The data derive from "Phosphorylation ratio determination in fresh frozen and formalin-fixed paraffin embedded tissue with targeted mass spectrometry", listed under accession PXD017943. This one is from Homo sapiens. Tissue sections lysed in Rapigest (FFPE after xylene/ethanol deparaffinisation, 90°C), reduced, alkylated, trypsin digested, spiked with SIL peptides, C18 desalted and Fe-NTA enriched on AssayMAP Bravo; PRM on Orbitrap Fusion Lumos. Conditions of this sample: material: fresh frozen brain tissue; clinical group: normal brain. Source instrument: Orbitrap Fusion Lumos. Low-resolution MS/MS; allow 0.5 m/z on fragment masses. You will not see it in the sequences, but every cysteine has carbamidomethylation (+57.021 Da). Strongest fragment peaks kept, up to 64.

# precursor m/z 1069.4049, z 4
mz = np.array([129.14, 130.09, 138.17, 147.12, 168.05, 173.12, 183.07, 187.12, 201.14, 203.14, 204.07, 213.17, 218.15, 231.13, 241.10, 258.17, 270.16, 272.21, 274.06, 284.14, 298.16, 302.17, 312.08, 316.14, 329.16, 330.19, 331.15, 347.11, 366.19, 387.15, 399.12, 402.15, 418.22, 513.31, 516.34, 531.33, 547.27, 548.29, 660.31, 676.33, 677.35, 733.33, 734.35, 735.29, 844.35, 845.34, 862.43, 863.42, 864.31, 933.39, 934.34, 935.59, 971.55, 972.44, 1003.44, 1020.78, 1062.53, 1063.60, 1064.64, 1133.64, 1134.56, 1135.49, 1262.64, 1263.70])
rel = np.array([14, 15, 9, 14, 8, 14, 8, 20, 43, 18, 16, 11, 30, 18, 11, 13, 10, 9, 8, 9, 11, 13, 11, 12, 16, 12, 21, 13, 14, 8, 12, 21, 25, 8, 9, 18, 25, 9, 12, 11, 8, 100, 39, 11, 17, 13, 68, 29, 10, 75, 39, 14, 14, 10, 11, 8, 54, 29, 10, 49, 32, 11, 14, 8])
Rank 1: SDQAEEGGS(ph)EKEGS(ph)SEKEEGEQEEGETEAEAEGEEAEAK (35%); else SDQAEEGGS(ph)EKEGSS(ph)EKEEGEQEEGETEAEAEGEEAEAK (35%); else SDQAEEGGSEKEGS(ph)S(ph)EKEEGEQEEGETEAEAEGEEAEAK (25%)
Protein's organism: Homo sapiens
Observed mass: 4273.590 Da
Fragment assignments (best match): 129.14 is y1-H2O; 130.09 is y1-NH3; 147.12 is y1; 201.14 is y2-NH3; 203.14 is b2; 218.15 is y2; 329.16 is y3-H2O; 331.15 is b3; 347.11 is y3; 402.15 is b4; 418.22 is y4; 531.33 is b5; 547.27 is y5; 548.29 is y5 M+1; 660.31 is b6; 676.33 is y6; 733.33 is y7; 734.35 is y7 M+1; 844.35 is y8-H2O; 862.43 is y8; 863.42 is y8 M+1; 933.39 is y9; 934.34 is y9 M+1; 1062.53 is y10; 1063.60 is y10 M+1; 1133.64 is y11; 1134.56 is y11 M+1; 1262.64 is y12; 1263.70 is y12 M+1